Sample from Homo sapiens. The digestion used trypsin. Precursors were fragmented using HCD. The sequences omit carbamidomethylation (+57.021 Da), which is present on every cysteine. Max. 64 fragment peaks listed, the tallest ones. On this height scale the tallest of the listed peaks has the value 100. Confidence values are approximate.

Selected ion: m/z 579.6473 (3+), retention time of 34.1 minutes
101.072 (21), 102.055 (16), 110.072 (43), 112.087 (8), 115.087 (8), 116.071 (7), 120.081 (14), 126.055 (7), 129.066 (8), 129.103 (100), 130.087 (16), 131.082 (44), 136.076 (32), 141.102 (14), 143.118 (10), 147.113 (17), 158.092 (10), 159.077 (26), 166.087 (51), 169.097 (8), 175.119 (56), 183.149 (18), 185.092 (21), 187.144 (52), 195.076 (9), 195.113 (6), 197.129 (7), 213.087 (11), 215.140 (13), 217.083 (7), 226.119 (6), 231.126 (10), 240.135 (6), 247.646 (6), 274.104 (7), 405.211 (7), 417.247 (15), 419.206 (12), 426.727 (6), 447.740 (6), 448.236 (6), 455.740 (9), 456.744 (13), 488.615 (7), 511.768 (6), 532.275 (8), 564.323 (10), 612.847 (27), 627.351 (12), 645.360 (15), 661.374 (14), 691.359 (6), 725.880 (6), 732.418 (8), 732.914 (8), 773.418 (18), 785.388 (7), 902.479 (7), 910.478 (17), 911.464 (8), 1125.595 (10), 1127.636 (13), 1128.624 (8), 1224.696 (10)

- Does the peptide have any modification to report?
  No reportable modification.

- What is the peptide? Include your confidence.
  SADPLKSKHQLDLER
Est. probability: 0.99
Runners-up: nothing close

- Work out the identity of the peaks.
  101.072 -> imm(Q), 102.055 -> imm(E), 110.072 -> imm(H), 112.087 -> imm(R-NH3), 131.082 -> a2, 158.092 -> y1-NH3, 159.077 -> b2, 175.119 -> y1, 274.104 -> b3, 417.247 -> y3, 455.740 -> y7²⁺, 488.615 -> y12³⁺, 532.275 -> y4, 627.351 -> y10²⁺, 645.360 -> y5, 732.418 -> y12²⁺, 732.914 -> y12²⁺ M+1, 773.418 -> y6, 910.478 -> y7, 1125.595 -> y9